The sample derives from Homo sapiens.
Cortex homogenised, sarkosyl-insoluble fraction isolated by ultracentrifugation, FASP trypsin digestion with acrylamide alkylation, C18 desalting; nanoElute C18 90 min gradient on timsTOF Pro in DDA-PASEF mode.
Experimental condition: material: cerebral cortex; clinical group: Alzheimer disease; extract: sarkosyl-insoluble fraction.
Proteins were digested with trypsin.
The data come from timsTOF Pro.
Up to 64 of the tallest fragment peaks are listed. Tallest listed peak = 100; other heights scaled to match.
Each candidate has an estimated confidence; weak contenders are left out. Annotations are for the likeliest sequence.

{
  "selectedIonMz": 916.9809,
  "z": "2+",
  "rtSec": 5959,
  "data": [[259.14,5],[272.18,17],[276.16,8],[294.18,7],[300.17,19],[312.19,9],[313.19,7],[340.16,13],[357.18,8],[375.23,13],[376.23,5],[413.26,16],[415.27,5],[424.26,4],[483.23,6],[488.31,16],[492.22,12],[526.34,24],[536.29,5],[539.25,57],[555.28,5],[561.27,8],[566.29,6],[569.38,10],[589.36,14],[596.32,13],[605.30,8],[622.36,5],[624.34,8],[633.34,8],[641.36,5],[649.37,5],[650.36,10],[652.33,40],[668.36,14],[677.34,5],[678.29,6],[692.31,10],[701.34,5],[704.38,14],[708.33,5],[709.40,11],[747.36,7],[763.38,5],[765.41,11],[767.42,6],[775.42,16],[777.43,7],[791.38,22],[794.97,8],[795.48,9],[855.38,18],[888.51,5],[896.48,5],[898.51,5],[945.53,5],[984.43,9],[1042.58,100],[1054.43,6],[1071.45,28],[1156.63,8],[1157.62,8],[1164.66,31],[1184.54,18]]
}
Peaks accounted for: y2 +EK = 276.16 | y3 +V = 375.23 | y4 +I = 488.31 | y5 +T = 589.36 | y6 +D = 704.38 | y7 +A = 775.42 | y8 +L = 888.51 | y9 +G = 945.53 | y10 +P = 1042.58 | y11 +N = 1156.63 | b2 +WL = 300.17 | b3 +L = 413.26 | b4 +L = 526.34 | b5 +C(+47.98) = 677.34 | b6 +N = 791.38 | a2 = 272.18 | a6 = 763.38 | int(GLAD) = 357.18 | int(LLC(+47.98)N) = 492.22 | int(PGLADT) = 555.28
Peptide candidates: {"WLLLC(+47.98)NPGLADTIVEK": 0.90}
Chemical formula: C82H133N19O26S | Mass error: +4.5 ppm | Matched intensity: 41% | Bonds covered: 13 of 15 | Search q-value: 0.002 | From protein: Glycogen phosphorylase, brain form (PYGB, P11216) | Position in protein: 492-507 | Species: Homo sapiens | Observed mass: 1831.947 Da | Residues the ladder does not order: W1-L2, E15-K16